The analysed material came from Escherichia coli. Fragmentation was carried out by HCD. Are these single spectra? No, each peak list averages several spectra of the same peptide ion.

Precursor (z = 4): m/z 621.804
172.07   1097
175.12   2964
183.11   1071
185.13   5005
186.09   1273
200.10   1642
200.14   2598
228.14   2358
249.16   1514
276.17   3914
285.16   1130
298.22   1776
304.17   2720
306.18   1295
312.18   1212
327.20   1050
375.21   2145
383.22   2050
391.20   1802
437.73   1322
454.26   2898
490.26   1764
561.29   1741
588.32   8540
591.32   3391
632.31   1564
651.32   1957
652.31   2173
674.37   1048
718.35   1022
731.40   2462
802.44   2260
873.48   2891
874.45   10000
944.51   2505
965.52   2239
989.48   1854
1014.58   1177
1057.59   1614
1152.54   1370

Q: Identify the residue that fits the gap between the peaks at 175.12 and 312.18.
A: Measured gap 137.06 versus residue mass 137.06: a match to histidine (H).

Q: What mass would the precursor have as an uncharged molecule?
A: 2483.187 Da, obtained as 4 × (m/z − 1.00728).

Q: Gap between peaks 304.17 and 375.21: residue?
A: The step is 71.04; alanine (A) has residue mass 71.04 and matches it.

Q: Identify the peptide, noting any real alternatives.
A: [+57.0215]-VFANVFNGNLAQYDPWHAAHR
Certainty: 99%
Runners-up: none

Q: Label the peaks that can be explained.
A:
175.12: y1
312.18: y2
383.22: y3
454.26: y4
591.32: y5
874.45: y7
437.73: y7²⁺
989.48: y8
1152.54: y9
304.17: b2
375.21: b3
588.32: b5
276.17: a2
172.07: int NG
185.13: int LA
186.09: int AN
200.10: int AQ
200.14: int NL-CO
228.14: int NL
285.16: int ANV